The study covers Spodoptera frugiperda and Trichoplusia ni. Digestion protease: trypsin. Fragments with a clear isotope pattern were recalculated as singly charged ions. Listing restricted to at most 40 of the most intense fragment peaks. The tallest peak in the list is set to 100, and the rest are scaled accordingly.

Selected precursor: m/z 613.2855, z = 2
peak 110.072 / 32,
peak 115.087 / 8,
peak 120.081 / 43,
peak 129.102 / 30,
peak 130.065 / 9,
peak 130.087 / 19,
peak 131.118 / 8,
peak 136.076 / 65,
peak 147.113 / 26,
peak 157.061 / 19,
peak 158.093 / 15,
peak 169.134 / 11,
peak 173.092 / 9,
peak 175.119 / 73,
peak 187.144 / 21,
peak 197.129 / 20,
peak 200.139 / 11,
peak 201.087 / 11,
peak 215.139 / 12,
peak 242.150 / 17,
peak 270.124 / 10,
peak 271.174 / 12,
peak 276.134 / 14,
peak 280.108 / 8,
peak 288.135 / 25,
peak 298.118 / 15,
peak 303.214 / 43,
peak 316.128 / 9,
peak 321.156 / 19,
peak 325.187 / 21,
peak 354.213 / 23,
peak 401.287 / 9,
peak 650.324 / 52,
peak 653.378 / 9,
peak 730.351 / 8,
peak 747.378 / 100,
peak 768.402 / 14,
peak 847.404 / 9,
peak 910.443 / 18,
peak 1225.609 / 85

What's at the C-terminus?
R = arginine.

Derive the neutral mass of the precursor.
(m/z − 1.00728) × 2 = 1224.556 Da.

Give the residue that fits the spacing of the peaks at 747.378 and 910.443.
The difference is 163.065, which corresponds to tyrosine (Y), residue mass 163.063.

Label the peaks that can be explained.
y1 +R at 175.12; y5 at 650.32; y6 +P at 747.38; y7 +Y at 910.44; b2 +EW at 316.13; y1-NH3 at 158.09; y6-NH3 at 730.35; b2-H2O at 298.12; a2 at 288.14; Y immonium at 136.08

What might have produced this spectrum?
EWYPPNYTR, high

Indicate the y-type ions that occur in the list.
y1, y5, y6 and y7.

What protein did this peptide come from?
SFRICE_001399 (SFRICE_001399, A0A2H1V4X7, Spodoptera frugiperda), residues 170 to 178; number of other genes with the same peptide: 1.

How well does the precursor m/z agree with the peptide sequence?
m/z (calc) = 613.2855; error = +0.1 ppm.